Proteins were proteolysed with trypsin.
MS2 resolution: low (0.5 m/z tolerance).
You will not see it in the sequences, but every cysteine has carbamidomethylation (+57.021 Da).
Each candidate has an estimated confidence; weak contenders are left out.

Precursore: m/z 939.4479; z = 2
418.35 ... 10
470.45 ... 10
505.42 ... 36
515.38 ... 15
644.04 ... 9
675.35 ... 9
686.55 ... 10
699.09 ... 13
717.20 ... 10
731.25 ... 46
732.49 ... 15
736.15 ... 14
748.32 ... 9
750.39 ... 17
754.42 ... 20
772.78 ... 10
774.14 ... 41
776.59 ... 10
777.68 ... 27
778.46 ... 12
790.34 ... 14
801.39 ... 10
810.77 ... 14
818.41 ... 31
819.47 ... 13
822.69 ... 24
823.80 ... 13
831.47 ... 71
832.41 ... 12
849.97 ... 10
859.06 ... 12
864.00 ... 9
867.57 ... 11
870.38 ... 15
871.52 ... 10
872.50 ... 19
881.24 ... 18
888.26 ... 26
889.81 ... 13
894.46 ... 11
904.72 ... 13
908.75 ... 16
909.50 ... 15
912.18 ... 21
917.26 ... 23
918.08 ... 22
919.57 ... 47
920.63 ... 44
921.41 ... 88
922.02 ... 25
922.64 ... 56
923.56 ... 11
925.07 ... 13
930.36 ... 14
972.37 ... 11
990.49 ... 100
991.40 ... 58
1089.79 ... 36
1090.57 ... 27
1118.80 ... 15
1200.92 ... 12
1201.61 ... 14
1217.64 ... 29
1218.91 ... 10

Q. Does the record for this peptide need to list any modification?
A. None to report.

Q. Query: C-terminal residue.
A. Residue: arginine (R).

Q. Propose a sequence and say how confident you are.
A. TDDSNKQVATSPESSGVR
Chance of being right: 0.99

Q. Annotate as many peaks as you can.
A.
418.35: y4
505.42: y5
731.25: y7
774.14: y15(2+)
801.39: y8-NH3
818.41: y8
819.47: y8 M+1
831.47: y16(2+)
870.38: b8-H2O
888.26: b8
919.57: y9
930.36: p-H2O(2+)
990.49: y10
991.40: y10 M+1
1089.79: y11
1217.64: y12